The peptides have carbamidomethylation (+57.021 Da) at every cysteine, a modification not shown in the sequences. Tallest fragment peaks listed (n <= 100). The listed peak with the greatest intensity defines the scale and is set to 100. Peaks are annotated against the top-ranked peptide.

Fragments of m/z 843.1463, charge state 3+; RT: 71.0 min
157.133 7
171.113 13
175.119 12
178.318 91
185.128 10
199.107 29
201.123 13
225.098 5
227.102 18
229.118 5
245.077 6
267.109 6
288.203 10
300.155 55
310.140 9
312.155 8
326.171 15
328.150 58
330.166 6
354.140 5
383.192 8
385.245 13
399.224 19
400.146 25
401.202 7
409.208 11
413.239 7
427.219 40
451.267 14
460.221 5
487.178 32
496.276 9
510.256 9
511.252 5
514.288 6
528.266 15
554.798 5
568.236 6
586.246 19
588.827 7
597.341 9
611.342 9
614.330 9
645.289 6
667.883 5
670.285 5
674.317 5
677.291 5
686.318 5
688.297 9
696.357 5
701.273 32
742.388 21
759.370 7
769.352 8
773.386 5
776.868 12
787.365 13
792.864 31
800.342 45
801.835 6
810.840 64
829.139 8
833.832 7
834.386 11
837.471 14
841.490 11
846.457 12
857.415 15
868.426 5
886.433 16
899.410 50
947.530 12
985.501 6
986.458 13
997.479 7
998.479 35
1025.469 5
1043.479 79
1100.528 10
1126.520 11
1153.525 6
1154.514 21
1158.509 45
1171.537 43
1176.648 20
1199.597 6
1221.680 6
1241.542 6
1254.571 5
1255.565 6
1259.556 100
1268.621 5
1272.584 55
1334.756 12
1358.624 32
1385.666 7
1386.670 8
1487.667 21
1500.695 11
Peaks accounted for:
y1	175.12
y2	288.20
b10^2	554.80
y10-NH3^2	588.83
y10^2	597.34
b11^2	611.34
b12^2	667.88
precursor-NH3^3	837.47
y14^2	841.49
b8	846.46
y16^2	947.53
y10-NH3	1176.65
b11	1221.68
b12	1334.76
Peptide call: GVALHRPDVYLLPPAREQLNLR, probable
Calculated monoisotopic mass: 2526.4183 Da
Mass error: -0.5 ppm
Intensity explained: 8%
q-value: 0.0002
Measured neutral mass: 2526.417 Da
Order not fixed by the main ion series: G1-R6, P7-D8, V9-Y10, P13-N20

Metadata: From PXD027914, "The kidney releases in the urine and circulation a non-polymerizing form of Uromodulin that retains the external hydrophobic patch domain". The sample originates from Homo sapiens. Sample details: method: Orbitrap Fusion Lumos, trypsin digest, EThcD. Enzymatic digestion was performed using trypsin. Precursors were fragmented using HCD.